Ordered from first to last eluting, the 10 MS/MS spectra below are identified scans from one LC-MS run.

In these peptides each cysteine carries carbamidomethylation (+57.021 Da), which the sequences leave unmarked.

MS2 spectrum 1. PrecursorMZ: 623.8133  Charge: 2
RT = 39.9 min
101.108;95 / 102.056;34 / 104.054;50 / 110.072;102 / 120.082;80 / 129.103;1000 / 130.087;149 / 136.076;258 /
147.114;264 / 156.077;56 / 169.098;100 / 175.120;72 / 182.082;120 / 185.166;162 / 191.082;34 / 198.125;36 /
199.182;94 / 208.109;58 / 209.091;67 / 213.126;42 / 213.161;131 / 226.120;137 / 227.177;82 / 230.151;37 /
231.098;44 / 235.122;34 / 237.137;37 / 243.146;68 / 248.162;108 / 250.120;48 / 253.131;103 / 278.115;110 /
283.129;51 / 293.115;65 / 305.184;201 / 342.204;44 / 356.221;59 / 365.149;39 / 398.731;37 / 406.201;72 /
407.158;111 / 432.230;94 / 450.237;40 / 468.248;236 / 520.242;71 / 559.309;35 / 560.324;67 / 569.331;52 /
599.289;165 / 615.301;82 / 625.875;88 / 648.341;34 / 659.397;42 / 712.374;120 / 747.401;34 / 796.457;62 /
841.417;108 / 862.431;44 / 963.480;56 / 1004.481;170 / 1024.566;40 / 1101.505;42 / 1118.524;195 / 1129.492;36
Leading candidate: KNYEIMYGTK [almost certain, 99%]
Modified residues: none | Mass error: +4.6 ppm | Cleavages seen: 9 of 9 | Source protein: Mitochondrial 37S ribosomal protein MRPS28 (CAALFM_CR01370CA, A0A1D8PRY0) | Protein's organism: Candida albicans | Order not shown by the fragments: none
Peak assignments:
101.108  a1+
102.056  imm. E
104.054  imm. M
129.103  y1-H2O+
130.087  y1-NH3+
136.076  imm. Y
147.114  y1+
226.120  b2-NH3+
230.151  y2-H2O+
243.146  b2+
248.162  y2+
250.120  int. NY-CO
278.115  int. NY
293.115  int. YE
305.184  y3+
406.201  int. YEI
407.158  int. NYE
450.237  y4-H2O+
468.248  y4+
520.242  int. NYEI
599.289  y5+
615.301  prec-NH3++
648.341  b5+
712.374  y6+
841.417  y7+
1004.481  y8+
1101.505  y9-NH3+
1118.524  y9+

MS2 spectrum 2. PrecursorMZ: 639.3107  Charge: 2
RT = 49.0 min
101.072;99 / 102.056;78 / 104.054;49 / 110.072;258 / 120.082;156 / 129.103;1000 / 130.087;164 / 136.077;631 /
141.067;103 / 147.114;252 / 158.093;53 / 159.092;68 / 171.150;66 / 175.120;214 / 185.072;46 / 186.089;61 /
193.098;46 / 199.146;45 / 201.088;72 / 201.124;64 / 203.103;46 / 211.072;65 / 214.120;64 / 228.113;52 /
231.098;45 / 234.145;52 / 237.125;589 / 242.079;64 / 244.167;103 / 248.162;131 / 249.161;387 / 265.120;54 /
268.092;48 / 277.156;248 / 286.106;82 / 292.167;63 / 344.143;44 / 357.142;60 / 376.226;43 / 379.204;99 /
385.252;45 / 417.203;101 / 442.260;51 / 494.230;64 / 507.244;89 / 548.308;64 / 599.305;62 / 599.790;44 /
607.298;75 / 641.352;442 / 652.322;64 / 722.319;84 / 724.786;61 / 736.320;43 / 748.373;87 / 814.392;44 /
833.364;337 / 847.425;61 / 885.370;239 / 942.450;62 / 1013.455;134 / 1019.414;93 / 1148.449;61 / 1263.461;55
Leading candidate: TYKYDIDMTK [almost certain, 99%]
Modified residues: none | Mass error: +4.6 ppm | Cleavages seen: 5 of 9 | Source protein: 4Fe-4S ferredoxin-type domain-containing protein (CAALFM_C109020WA, A0A1D8PEH4) | Protein's organism: Candida albicans | Order not shown by the fragments: T1-Y2, K3-I6
Peak assignments:
104.054  imm. M
129.103  y1-H2O+
130.087  y1-NH3+
136.077  imm. Y
147.114  y1+
237.125  a2+
248.162  y2+
265.120  b2+
379.204  y3+
494.230  y4+

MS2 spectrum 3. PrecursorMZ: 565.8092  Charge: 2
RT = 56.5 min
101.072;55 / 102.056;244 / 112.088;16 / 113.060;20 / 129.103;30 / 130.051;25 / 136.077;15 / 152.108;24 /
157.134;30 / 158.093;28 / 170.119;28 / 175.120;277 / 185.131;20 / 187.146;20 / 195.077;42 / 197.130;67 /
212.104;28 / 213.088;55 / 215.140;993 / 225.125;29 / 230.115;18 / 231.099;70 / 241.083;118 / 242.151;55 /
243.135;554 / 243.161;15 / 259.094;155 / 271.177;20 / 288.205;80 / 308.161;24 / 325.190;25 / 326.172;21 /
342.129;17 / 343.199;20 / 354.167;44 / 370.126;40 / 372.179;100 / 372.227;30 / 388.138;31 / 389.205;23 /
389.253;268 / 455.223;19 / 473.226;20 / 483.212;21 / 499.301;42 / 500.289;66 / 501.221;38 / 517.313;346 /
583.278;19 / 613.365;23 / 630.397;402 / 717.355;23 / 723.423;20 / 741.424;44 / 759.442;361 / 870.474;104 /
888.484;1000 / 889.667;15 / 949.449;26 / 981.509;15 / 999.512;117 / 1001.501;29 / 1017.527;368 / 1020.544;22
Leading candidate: LEEELQTIR [almost certain, 99%]
Modified residues: none | Mass error: +5.3 ppm | Cleavages seen: 8 of 8 | Source protein: Ketol-acid reductoisomerase, mitochondrial (ILV5, A0A1D8PPG7) | Protein's organism: Candida albicans | Order not shown by the fragments: none
Peak assignments:
101.072  imm. Q
102.056  imm. E
112.088  imm. R-NH3
158.093  y1-NH3+
175.120  y1+
212.104  int. QT-H2O
215.140  a2+
225.125  b2-H2O+
230.115  int. QT
231.099  int. EE-CO
241.083  int. EE-H2O
242.151  int. LQ
243.135  b2+
259.094  int. EE
271.177  y2-NH3+
288.205  y2+
325.190  int. LQT-H2O
343.199  int. LQT
354.167  b3-H2O+
370.126  int. EEE-H2O
372.179  b3+
372.227  y3-NH3+
388.138  int. EEE
389.253  y3+
473.226  a4+
483.212  b4-H2O+
499.301  y4-H2O+
500.289  y4-NH3+
501.221  b4+
517.313  y4+
613.365  y5-NH3+
630.397  y5+
741.424  y6-H2O+
759.442  y6+
870.474  y7-H2O+
888.484  y7+
999.512  y8-H2O+
1017.527  y8+

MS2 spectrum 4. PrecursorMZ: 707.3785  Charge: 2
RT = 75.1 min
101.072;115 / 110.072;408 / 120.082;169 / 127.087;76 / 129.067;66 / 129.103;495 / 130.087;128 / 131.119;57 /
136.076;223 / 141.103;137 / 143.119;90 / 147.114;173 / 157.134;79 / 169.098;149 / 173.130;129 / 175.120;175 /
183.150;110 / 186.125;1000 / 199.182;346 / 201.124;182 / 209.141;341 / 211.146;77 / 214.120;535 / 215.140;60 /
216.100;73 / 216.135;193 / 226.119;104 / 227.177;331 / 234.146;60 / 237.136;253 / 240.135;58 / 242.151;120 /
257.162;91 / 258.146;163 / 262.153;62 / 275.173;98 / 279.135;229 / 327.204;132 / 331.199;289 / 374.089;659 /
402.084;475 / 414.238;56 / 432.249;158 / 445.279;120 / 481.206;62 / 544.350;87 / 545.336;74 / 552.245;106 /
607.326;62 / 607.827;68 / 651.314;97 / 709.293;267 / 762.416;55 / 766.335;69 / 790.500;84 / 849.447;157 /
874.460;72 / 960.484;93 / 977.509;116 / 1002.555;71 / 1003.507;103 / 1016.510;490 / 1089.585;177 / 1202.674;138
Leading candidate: LSPLEAYQHISR [highly likely, 90%]
Modified residues: none | Mass error: +0.9 ppm | Cleavages seen: 5 of 11 | Source protein: Ribosome assembly protein 1 (RIA1, Q59WB7) | Protein's organism: Candida albicans | Order not shown by the fragments: L1-S2, P3-L4, A6-I10
Peak assignments:
101.072  imm. Q
110.072  imm. H
136.076  imm. Y
173.130  a2+
175.120  y1+
201.124  b2+
262.153  y2+
607.326  y10++
607.827  y10++ isotope
874.460  y7+
1003.507  y8+

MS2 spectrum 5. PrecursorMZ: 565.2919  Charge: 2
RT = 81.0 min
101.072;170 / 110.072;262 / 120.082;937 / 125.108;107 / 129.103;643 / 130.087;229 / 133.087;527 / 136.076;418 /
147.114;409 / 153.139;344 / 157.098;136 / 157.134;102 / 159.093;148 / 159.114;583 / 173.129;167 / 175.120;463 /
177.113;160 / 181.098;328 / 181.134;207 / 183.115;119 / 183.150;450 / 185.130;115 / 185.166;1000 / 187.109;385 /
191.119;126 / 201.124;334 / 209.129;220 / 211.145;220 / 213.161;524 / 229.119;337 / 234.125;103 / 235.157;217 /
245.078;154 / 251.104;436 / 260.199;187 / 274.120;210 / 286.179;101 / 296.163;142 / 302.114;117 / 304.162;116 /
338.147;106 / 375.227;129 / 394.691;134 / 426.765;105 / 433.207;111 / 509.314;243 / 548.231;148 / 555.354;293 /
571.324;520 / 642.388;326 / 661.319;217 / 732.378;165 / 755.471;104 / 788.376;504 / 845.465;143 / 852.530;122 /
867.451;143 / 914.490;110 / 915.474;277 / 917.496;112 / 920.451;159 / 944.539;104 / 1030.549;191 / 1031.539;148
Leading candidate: IDIPNLECR [highly likely, 90%]
Modified residues: only the fixed ones | Mass error: +8.4 ppm | Cleavages seen: 3 of 8 | Source protein: phosphoinositide 5-phosphatase (INP52, A0A1D8PQN8) | Protein's organism: Candida albicans | Order not shown by the fragments: I1-D2, P4-C8
Peak assignments:
175.120  y1+
201.124  a2+
229.119  b2+
394.691  y6++
788.376  y6+

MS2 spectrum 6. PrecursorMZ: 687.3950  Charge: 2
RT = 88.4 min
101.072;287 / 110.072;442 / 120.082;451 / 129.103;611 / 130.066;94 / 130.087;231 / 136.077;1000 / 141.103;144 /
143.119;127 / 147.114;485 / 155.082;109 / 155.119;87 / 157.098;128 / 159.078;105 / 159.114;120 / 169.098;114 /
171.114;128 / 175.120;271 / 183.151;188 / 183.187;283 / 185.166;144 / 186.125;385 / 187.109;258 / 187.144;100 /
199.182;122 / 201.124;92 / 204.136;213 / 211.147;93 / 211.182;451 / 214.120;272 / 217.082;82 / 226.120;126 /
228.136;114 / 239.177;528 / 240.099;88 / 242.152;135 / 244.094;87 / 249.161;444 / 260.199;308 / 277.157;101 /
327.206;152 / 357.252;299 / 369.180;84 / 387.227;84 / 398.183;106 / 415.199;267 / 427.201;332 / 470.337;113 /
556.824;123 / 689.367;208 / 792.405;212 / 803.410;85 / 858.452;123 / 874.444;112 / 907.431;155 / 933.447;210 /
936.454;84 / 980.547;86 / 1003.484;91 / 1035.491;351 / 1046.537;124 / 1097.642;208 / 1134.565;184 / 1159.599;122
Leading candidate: IYGSQNIQLPIK [highly likely, 90%]
Modified residues: none | Mass error: +2.9 ppm | Cleavages seen: 5 of 11 | Source protein: non-specific serine/threonine protein kinase (YPK1, Q59QB9) | Protein's organism: Candida albicans | Order not shown by the fragments: I1-Y2, G3-Q8
Peak assignments:
101.072  imm. Q
129.103  y1-H2O+
130.087  y1-NH3+
136.077  imm. Y
147.114  y1+
249.161  a2+
260.199  y2+
277.157  b2+
357.252  y3+
470.337  y4+
1097.642  y10+

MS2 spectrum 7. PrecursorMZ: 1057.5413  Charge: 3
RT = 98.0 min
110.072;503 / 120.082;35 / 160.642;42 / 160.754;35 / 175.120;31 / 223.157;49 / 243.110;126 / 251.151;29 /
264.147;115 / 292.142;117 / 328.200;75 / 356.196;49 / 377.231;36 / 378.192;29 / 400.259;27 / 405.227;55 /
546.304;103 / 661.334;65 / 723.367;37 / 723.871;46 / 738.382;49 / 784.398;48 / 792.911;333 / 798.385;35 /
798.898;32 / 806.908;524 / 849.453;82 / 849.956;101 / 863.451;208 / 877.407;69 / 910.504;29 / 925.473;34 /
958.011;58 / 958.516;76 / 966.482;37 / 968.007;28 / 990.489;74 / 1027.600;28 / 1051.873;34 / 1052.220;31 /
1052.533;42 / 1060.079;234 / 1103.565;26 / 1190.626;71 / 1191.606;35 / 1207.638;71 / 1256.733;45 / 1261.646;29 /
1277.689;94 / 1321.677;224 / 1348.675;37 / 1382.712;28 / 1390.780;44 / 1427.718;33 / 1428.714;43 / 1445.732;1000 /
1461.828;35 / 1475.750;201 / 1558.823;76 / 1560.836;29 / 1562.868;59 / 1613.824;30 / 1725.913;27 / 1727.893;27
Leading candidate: AGNIPERPCIVNPGHIPSASILSEDVNGTR [almost certain, 99%]
Modified residues: only the fixed ones | Mass error: +2.6 ppm | Cleavages seen: 15 of 29 | Source protein: Carboxymuconolactone decarboxylase-like domain-containing protein (CAALFM_C111890WA, Q5A3J2) | Protein's organism: Candida albicans | Order not shown by the fragments: A1-N3, P5-V11, P13-G14, A19-S20, S23-E24, V26-T29
Peak assignments:
110.072  imm. H
175.120  y1+
223.157  int. HI-CO
243.110  b3+
251.151  int. HI
292.142  int. PGH
328.200  a4+
356.196  b4+
405.227  int. PGHI
546.304  y5+
661.334  y6+
723.367  y14++
723.871  y14++ isotope
806.908  b15++
863.451  b16++
877.407  y8+
925.473  y18++
990.489  y9+
1051.873  prec-NH3+++
1103.565  y10+
1207.638  b11+
1261.646  y12+
1321.677  b12+
1348.675  y13+
1427.718  y14-H2O+
1428.714  y14-NH3+
1445.732  y14+
1475.750  b14+
1558.823  y15+
1725.913  b16+

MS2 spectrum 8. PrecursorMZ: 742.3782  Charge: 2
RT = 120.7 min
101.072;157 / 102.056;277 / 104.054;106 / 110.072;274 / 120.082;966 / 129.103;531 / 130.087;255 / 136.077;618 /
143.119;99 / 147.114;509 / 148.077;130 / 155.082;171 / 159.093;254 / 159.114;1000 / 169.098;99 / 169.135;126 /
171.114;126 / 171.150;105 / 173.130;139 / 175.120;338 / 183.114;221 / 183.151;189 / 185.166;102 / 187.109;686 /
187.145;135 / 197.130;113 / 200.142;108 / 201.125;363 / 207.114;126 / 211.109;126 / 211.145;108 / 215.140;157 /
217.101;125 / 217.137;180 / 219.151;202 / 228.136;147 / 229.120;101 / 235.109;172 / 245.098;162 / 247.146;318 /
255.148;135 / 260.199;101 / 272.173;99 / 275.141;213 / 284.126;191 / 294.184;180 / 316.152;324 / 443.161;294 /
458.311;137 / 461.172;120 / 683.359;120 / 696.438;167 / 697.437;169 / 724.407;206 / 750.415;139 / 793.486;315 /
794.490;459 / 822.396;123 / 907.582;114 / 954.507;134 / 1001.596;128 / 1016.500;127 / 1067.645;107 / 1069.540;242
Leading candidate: SVEVDGFNASALFK [almost certain, 99%]
Modified residues: none | Mass error: +4.3 ppm | Cleavages seen: 7 of 13 | Source protein: Oleate-induced peroxisomal protein POX18 (CAALFM_C301420CA, Q5AJ84) | Protein's organism: Candida albicans | Order not shown by the fragments: S1-V2, G6-F7, N8-L12
Peak assignments:
102.056  imm. E
120.082  imm. F
129.103  y1-H2O+
130.087  y1-NH3+
147.114  y1+
159.114  a2+
169.098  b2-H2O+
187.109  b2+
294.184  y2+
316.152  b3+
750.415  y7+
954.507  y9+
1069.540  y10+

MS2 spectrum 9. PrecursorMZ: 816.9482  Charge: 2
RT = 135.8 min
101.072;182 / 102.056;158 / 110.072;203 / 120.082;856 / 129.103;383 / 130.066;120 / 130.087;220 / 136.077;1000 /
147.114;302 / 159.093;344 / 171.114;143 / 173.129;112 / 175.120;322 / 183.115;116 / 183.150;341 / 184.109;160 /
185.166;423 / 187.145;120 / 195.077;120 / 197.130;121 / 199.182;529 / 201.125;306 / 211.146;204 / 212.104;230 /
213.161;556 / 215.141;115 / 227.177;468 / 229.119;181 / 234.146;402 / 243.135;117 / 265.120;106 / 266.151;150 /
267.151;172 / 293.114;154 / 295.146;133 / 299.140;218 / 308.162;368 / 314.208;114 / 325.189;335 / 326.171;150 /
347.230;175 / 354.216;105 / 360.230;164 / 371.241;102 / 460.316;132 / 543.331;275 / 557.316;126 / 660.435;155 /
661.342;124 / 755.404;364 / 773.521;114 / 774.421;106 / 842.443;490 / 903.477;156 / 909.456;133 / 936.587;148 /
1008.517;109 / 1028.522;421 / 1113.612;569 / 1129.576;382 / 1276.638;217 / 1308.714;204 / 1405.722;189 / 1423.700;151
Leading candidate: NPIDEQYLSLLISK [almost certain, 99%]
Modified residues: none | Mass error: +2.9 ppm | Cleavages seen: 9 of 13 | Source protein: Ecm29p (ECM29, A0A1D8PKU7) | Protein's organism: Candida albicans | Order not shown by the fragments: N1-P2, D4-Q6, S9-L10
Peak assignments:
101.072  imm. Q
102.056  imm. E
129.103  y1-H2O+
130.087  y1-NH3+
136.077  imm. Y
147.114  y1+
184.109  a2+
195.077  b2-NH3+
212.104  b2+
234.146  y2+
308.162  b3-NH3+
314.208  int. LSL
325.189  b3+
326.171  int. PID
347.230  y3+
460.316  y4+
660.435  y6+
773.521  y7+
936.587  y8+
1308.714  y11+
Another precursor seems to contribute: IIYEPLELTQAWR [z=2] - y1+ 175.120, b2+ 227.177, y5+ 661.342, y7+ 903.477, y9+ 1113.612, y11+ 1405.722

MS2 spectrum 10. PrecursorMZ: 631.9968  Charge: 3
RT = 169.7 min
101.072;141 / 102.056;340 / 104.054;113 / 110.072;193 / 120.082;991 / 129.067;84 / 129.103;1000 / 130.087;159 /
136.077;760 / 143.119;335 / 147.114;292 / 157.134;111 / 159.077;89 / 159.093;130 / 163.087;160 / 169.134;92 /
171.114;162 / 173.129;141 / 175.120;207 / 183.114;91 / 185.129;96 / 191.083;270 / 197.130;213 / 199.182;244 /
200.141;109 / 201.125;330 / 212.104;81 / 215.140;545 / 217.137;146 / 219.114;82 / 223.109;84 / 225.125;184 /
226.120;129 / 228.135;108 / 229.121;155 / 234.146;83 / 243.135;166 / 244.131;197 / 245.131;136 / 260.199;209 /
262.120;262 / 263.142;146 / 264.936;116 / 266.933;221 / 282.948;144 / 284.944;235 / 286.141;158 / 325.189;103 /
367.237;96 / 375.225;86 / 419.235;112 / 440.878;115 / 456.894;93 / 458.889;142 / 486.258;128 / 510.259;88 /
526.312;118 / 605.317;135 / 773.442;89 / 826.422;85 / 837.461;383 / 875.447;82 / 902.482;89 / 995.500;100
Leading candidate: ELGIDLKEDLYTEDKI [highly likely, 90%]
Modified residues: none | Mass error: +3.5 ppm | Cleavages seen: 4 of 15 | Source protein: Cytochrome c oxidase subunit 6, mitochondrial (COX6, A0A1D8PH08) | Protein's organism: Candida albicans | Order not shown by the fragments: E1-L2, G3-Y11, T12-E13, K15-I16
Peak assignments:
102.056  a1+
136.077  imm. Y
215.140  a2+
225.125  b2-H2O+
243.135  b2+
260.199  y2+
286.141  int. GID
375.225  y3+
486.258  y4-H2O+
510.259  b5-H2O+
605.317  y5+
826.422  y14++
995.500  b9-H2O+

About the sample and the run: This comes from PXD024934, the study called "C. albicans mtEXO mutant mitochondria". The analysed material came from Candida albicans. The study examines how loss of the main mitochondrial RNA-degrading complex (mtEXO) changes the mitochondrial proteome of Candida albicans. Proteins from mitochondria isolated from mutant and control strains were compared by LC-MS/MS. Sample details: material: isolated mitochondria; extract: FASP trypsin digest. Digestion was done with trypsin. Spectra from LTQ Orbitrap Elite, fragmentation method HCD.